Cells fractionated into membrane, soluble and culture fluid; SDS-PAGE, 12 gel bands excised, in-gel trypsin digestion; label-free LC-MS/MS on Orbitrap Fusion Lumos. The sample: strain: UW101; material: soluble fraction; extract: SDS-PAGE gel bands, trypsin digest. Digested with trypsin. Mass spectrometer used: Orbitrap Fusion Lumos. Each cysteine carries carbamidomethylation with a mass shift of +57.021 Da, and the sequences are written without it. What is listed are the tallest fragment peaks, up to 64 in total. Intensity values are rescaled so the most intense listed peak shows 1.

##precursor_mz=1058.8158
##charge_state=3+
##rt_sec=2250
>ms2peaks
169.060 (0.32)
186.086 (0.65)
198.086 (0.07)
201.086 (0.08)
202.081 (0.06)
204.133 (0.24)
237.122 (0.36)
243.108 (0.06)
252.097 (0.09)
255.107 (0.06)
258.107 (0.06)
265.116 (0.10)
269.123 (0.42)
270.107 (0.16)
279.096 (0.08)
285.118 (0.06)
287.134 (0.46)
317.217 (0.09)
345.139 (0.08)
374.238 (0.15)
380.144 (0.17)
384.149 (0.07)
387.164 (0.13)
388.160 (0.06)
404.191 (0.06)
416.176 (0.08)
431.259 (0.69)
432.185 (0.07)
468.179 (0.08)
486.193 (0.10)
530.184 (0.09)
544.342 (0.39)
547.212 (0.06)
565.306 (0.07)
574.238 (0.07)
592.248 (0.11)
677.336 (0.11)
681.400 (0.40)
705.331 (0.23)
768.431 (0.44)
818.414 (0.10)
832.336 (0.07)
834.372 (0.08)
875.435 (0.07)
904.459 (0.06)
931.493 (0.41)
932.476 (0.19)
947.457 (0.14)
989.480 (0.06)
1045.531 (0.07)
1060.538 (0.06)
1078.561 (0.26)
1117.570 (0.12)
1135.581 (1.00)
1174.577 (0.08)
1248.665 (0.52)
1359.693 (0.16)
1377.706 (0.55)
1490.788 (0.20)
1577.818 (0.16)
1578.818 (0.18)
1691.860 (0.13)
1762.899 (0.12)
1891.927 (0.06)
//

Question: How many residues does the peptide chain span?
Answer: Number of residues: 33.

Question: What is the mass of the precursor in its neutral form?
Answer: M = (m/z − 1.00728) × 3 = 3173.426 Da.

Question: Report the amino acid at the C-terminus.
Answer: That is lysine (K).

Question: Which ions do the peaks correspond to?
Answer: 169.060 b2-NH3, 186.086 b2, 201.086 int. AE, 202.081 int. NS, 204.133 y2, 237.122 int. TY-CO, 258.107 int. GAE, 265.116 int. TY, 269.123 b3-H2O, 270.107 b3-NH3, 279.096 int. YD, 287.134 b3, 317.217 y3, 345.139 int. SGAE, 374.238 y4, 380.144 int. TYD, 388.160 int. YSH, 431.259 y5, 432.185 b4-H2O, 544.342 y6, 547.212 b5-H2O, 681.400 y7, 768.431 y8, 931.493 y9, 1078.561 y10, 1117.570 y11-H2O, 1135.581 y11, 1248.665 y12, 1359.693 y13-H2O, 1377.706 y13, 1490.788 y14, 1577.818 y15, 1578.818 y15 isotope, 1691.860 y16, 1762.899 y17, 1891.927 y18

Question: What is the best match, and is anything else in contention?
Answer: GQTYDSGGSGSASGAEANSIELGFYSHIGGLGK, very high, 99%

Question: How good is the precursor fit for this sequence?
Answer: Error -8.9 ppm vs. calculated m/z 1058.8252.

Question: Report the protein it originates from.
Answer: Beta-1,3-glucanase-like protein (Fjoh_0200, A5FNI7), residues 174 to 206.